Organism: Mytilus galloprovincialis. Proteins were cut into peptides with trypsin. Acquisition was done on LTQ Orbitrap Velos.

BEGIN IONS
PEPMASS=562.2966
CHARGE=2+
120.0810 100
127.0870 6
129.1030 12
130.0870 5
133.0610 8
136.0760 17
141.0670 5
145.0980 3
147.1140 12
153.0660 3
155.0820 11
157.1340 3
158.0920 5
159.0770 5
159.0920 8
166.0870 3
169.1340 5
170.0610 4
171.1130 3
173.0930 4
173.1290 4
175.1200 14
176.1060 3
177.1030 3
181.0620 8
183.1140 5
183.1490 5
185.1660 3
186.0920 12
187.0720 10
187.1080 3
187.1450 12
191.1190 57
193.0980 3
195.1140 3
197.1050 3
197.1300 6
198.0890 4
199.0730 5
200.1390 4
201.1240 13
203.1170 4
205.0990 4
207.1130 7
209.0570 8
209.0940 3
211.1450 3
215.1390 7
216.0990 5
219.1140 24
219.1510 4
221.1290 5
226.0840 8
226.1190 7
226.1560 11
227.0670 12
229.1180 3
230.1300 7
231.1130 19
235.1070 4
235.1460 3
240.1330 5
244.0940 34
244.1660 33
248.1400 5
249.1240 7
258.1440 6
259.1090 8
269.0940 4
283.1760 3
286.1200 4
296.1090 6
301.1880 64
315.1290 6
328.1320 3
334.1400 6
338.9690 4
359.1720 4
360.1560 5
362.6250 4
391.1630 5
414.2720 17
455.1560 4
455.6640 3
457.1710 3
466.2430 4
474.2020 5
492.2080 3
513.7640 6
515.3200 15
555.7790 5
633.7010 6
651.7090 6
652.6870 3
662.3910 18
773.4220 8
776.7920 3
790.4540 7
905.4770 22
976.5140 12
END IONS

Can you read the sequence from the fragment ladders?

Precursor m/z 562.2966 at 2+ works out to 1122.579 Da neutral mass.

y ions in order from the C-terminus, measured from water plus a proton (19.018):
y1 147.1140: +128.0962 = K
y2 244.1660: +97.0520 = P
y3 301.1880: +57.0220 = G
y4 414.2720: +113.0840 = L/I
y5 515.3200: +101.0480 = T
y6 662.3910: +147.0710 = F
y7 790.4540: +128.0630 = Q
y8 905.4770: +115.0230 = D
y9 976.5140: +71.0370 = A
Last y ion to whole peptide (MH+): 147.07 = F

b series | from N-terminus | start H+ (1.007):
b2 219.1140: +218.1067 = perhaps A + F (order unknown)
b3 334.1400: +115.0260 = D

The matched peptide reads FADQFTIGPK and has a calculated mass of 1122.571 Da. Note that the steps do not separate L from I.

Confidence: 0.99
Peaks accounted for:
m/z 147.1140: y1
m/z 244.1660: y2
m/z 301.1880: y3
m/z 414.2720: y4
m/z 515.3200: y5
m/z 662.3910: y6
m/z 790.4540: y7
m/z 905.4770: y8
m/z 976.5140: y9
m/z 219.1140: b2
m/z 334.1400: b3
m/z 129.1030: y1-H2O
m/z 130.0870: y1-NH3
m/z 226.1560: y2-H2O
m/z 283.1760: y3-H2O
m/z 773.4220: y7-NH3
m/z 191.1190: a2
m/z 127.0870: internal-GP-CO
m/z 155.0820: internal-GP
m/z 159.0770: internal-AD-CO
m/z 171.1130: internal-IG
m/z 187.0720: internal-AD
m/z 187.1450: internal-TI-CO
m/z 197.1300: internal-TI-H2O
m/z 215.1390: internal-TI
m/z 216.0990: internal-DQ-CO
m/z 221.1290: internal-FT-CO
m/z 231.1130: internal-FT-H2O
m/z 244.0940: internal-DQ
m/z 249.1240: internal-FT
m/z 315.1290: internal-ADQ
m/z 391.1630: internal-DQF
m/z 492.2080: internal-DQFT
m/z 120.0810: imm F